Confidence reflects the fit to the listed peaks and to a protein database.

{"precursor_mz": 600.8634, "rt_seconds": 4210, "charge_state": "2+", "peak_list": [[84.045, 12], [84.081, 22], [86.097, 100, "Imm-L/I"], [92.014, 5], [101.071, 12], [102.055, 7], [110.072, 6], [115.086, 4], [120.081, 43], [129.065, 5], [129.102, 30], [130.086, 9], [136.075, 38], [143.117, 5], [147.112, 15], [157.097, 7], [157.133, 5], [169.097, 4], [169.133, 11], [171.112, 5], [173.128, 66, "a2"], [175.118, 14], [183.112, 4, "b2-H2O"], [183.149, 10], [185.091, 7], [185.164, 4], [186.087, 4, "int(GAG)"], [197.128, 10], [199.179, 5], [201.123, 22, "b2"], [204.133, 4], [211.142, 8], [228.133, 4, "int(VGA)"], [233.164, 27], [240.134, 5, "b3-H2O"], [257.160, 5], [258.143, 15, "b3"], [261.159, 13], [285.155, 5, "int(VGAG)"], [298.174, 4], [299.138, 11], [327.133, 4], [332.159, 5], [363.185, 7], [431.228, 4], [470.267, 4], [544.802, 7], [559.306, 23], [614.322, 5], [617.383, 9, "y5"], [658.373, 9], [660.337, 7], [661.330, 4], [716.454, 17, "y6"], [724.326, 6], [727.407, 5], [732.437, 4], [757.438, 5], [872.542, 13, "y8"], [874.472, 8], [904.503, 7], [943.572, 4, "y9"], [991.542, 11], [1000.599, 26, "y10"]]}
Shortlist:
#1 TVGAGVVSK(+42.05)ILD | less likely
Neutral mass: 1199.712 Da

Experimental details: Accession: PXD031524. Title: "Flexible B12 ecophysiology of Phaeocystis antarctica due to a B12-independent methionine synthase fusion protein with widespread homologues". Taxon: Phaeocystis antarctica. For digestion, trypsin was used. Note that the instrument was Q Exactive.